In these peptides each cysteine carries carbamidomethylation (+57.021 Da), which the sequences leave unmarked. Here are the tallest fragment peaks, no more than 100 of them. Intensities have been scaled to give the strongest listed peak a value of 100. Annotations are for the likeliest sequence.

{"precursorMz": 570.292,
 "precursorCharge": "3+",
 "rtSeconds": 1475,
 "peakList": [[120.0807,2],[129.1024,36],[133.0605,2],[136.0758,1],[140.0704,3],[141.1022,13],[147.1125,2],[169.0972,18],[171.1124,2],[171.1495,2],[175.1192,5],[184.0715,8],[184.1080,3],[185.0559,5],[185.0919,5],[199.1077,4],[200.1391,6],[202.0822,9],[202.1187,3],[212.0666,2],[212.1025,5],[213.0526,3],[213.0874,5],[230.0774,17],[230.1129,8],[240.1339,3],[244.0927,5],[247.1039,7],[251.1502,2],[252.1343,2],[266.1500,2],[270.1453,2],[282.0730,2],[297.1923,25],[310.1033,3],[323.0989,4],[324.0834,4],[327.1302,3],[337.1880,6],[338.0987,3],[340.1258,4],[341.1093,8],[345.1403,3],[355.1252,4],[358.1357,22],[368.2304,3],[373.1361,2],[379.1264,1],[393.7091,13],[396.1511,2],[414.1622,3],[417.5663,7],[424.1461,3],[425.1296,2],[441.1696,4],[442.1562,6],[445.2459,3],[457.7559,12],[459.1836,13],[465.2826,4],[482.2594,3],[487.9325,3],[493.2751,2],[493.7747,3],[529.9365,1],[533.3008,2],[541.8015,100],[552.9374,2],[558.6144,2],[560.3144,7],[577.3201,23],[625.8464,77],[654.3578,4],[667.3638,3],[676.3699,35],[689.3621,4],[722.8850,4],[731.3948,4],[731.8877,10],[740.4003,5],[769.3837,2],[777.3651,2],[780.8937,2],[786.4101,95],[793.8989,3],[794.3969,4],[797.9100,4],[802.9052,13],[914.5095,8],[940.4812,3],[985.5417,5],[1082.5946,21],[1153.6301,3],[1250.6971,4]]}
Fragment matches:
y1 +R: 175.12
y5: 560.31
y6 +E: 689.36
y7 +P: 786.41
y7(2+): 393.71
y8 +K: 914.51
y8(2+): 457.76
y9 +A: 985.54
y9(2+): 493.28
y10 +P: 1082.59
y10(2+): 541.80
y11 +A: 1153.63
y11(2+): 577.32
y12(2+) +P: 625.85
y13(2+) +T: 676.37
y14(2+) +Q: 740.40
y15(2+) +D: 797.91
b2 +ND: 230.08
b3 +Q: 358.14
b4 +T: 459.18
y7-17: 769.38
y13-18(2+): 667.36
y14-18(2+): 731.39
y14-17(2+): 731.89
b2-18: 212.07
b2-17: 213.05
b3-18: 340.13
b3-17: 341.11
b4-18: 441.17
b4-17: 442.16
a2: 202.08
int(PA-28): 141.10
int(PA): 169.10
int(GL): 171.11
int(TP): 199.11
int(AK): 200.14
int(QT-28): 202.12
int(QT-18): 212.10
int(QT): 230.11
int(APA): 240.13
int(DQ): 244.09
int(TPA-18): 252.13
int(PAP): 266.15
int(TPA): 270.15
int(PAK): 297.19
int(DQT-18): 327.13
int(PAPA): 337.19
int(DQT): 345.14
int(APAK): 368.23
int(PAPAK): 465.28
y9(2+) isotope: 493.77
Possible sequences:
1. NDQTPAPAKPESQGLR, 99%
PTMs: none | Chemical formula: C71H117N23O26 | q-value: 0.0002 | Source protein: NADH-quinone oxidoreductase subunit D (nuoD, A0ABX6EFX7) | Precursor neutral mass: 1707.854 Da | Order taken from the database: S12-L15

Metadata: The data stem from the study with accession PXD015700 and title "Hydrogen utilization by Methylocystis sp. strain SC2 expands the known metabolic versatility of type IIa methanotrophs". The material is from Methylocystis hydrogenophila. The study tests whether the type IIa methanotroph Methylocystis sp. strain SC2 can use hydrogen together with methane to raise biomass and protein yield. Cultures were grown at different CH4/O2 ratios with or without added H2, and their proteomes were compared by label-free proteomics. Sample details: strain: SC2; material: cells. Proteins were cut into peptides with trypsin. What were the spectra measured on? Q Exactive.